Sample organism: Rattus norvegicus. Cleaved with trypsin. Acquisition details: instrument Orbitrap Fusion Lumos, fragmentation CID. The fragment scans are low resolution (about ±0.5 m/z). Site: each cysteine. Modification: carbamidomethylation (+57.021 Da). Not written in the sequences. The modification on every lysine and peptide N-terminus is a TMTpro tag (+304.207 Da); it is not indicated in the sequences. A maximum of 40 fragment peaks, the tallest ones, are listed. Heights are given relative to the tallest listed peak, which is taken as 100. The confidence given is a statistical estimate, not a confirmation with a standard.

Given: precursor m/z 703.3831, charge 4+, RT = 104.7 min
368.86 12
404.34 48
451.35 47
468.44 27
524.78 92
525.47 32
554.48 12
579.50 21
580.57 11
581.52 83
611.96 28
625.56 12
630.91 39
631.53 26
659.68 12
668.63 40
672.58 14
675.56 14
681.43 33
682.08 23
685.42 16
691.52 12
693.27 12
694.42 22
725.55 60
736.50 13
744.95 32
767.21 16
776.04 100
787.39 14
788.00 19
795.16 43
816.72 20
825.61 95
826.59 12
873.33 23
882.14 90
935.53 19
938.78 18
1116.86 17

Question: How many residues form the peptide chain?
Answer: 19 residues.

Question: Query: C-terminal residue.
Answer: Lysine, i.e. K.

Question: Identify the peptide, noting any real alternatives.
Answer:
  SICAAQILVTNLDFHDEQK: 0.99

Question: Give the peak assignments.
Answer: 368.86 is b4++; 451.35 is y1; 468.44 is b6++; 554.48 is y6++; 579.50 is y2; 611.96 is y7++; 630.91 is b9++; 668.63 is y8++ or y14+++; 672.58 is b10-H2O++; 681.43 is b10++; 691.52 is y3-NH3; 725.55 is y9++; 736.50 is b4; 776.04 is y10++; 795.16 is b12++; 825.61 is y11++; 882.14 is y12++; 935.53 is b6; 938.78 is y13++; 1116.86 is b17++

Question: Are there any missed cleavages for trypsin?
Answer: No.

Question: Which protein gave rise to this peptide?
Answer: Delta-1-pyrroline-5-carboxylate synthase (Aldh18a1, A0A8I6AAN3), residues 181 to 199.